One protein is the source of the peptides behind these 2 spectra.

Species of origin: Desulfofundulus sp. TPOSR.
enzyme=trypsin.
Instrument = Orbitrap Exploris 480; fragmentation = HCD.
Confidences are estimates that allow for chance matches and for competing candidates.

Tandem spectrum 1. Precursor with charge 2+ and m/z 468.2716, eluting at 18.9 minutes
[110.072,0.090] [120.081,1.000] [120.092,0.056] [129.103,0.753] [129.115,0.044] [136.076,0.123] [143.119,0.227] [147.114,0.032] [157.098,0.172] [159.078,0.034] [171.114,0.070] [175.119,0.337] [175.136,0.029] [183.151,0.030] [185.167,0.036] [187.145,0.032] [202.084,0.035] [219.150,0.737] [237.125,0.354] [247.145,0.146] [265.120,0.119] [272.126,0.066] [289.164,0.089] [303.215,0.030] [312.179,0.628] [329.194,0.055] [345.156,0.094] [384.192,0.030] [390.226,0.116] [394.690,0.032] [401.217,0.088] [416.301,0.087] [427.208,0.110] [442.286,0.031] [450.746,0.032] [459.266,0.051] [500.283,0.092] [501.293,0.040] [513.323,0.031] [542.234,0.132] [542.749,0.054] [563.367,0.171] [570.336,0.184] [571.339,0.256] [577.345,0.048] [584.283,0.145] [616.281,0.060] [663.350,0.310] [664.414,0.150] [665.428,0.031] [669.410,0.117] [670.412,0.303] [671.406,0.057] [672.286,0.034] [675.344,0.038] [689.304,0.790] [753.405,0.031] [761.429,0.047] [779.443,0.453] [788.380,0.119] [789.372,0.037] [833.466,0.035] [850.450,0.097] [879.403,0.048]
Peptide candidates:
- GVDTFLKR | confident
Ion assignments:
[110.072,0.090](n/a) [120.081,1.000](imm F) [120.092,0.056](n/a) [129.103,0.753](a2) [129.115,0.044](imm R) [136.076,0.123](n/a) [143.119,0.227](n/a) [147.114,0.032](n/a) [157.098,0.172](b2) [159.078,0.034](n/a) [171.114,0.070](n/a) [175.119,0.337](y1) [175.136,0.029](n/a) [183.151,0.030](n/a) [185.167,0.036](n/a) [187.145,0.032](n/a) [202.084,0.035](n/a) [219.150,0.737](n/a) [237.125,0.354](n/a) [247.145,0.146](n/a) [265.120,0.119](n/a) [272.126,0.066](b3) [289.164,0.089](n/a) [303.215,0.030](y2) [312.179,0.628](n/a) [329.194,0.055](n/a) [345.156,0.094](n/a) [384.192,0.030](n/a) [390.226,0.116](y6++) [394.690,0.032](n/a) [401.217,0.088](n/a) [416.301,0.087](y3) [427.208,0.110](n/a) [442.286,0.031](n/a) [450.746,0.032](n/a) [459.266,0.051](precursor-H2O++) [500.283,0.092](n/a) [501.293,0.040](n/a) [513.323,0.031](n/a) [542.234,0.132](n/a) [542.749,0.054](n/a) [563.367,0.171](y4) [570.336,0.184](n/a) [571.339,0.256](n/a) [577.345,0.048](n/a) [584.283,0.145](n/a) [616.281,0.060](n/a) [663.350,0.310](n/a) [664.414,0.150](y5) [665.428,0.031](n/a) [669.410,0.117](n/a) [670.412,0.303](n/a) [671.406,0.057](n/a) [672.286,0.034](n/a) [675.344,0.038](n/a) [689.304,0.790](n/a) [753.405,0.031](n/a) [761.429,0.047](b7) [779.443,0.453](y6) [788.380,0.119](n/a) [789.372,0.037](n/a) [833.466,0.035](n/a) [850.450,0.097](n/a) [879.403,0.048](n/a)

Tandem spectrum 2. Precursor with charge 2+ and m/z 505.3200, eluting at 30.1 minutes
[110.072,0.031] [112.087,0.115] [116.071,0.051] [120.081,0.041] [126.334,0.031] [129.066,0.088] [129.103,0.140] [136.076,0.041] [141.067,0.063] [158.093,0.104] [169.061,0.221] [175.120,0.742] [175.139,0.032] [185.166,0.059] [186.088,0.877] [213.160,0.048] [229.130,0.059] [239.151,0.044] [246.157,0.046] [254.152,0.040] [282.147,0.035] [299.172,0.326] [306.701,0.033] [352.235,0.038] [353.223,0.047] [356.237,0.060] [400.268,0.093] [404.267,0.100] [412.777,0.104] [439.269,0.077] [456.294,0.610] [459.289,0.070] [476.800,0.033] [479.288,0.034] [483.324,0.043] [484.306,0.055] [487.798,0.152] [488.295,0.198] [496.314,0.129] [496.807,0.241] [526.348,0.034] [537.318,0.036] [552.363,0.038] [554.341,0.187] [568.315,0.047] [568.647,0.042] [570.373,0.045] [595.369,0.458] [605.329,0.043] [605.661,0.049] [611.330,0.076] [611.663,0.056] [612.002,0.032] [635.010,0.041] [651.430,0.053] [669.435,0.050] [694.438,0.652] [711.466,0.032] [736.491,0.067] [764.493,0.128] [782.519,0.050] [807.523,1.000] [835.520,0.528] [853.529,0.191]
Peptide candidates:
- GQLVRPLAR | confident
Ion assignments:
[110.072,0.031](n/a) [112.087,0.115](imm R-NH3) [116.071,0.051](n/a) [120.081,0.041](n/a) [126.334,0.031](n/a) [129.066,0.088](n/a) [129.103,0.140](n/a) [136.076,0.041](n/a) [141.067,0.063](n/a) [158.093,0.104](a2) [169.061,0.221](b2-NH3) [175.120,0.742](y1) [175.139,0.032](n/a) [185.166,0.059](internal LV-CO) [186.088,0.877](b2) [213.160,0.048](internal LV) [229.130,0.059](y2-NH3) [239.151,0.044](n/a) [246.157,0.046](y2) [254.152,0.040](n/a) [282.147,0.035](b3-NH3) [299.172,0.326](b3) [306.701,0.033](y5++) [352.235,0.038](n/a) [353.223,0.047](n/a) [356.237,0.060](y6++) [400.268,0.093](n/a) [404.267,0.100](y7-NH3++) [412.777,0.104](y7++) [439.269,0.077](y4-NH3) [456.294,0.610](y4) [459.289,0.070](n/a) [476.800,0.033](n/a) [479.288,0.034](n/a) [483.324,0.043](n/a) [484.306,0.055](n/a) [487.798,0.152](n/a) [488.295,0.198](n/a) [496.314,0.129](precursor-H2O++) [496.807,0.241](precursor-NH3++) [526.348,0.034](a5) [537.318,0.036](b5-NH3) [552.363,0.038](n/a) [554.341,0.187](b5) [568.315,0.047](n/a) [568.647,0.042](n/a) [570.373,0.045](n/a) [595.369,0.458](y5-NH3) [605.329,0.043](n/a) [605.661,0.049](n/a) [611.330,0.076](n/a) [611.663,0.056](n/a) [612.002,0.032](n/a) [635.010,0.041](n/a) [651.430,0.053](n/a) [669.435,0.050](n/a) [694.438,0.652](y6-NH3) [711.466,0.032](y6) [736.491,0.067](n/a) [764.493,0.128](n/a) [782.519,0.050](n/a) [807.523,1.000](y7-NH3) [835.520,0.528](b8) [853.529,0.191](n/a)

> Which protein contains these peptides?
Histidinol dehydrogenase (hisD, A0A1M6IUS5, Desulfofundulus thermosubterraneus).

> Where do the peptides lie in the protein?
GQLVRPLAR (114-122), GVDTFLKR (380-387).

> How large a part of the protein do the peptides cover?
Together they cover 17 out of 435 residues (4%).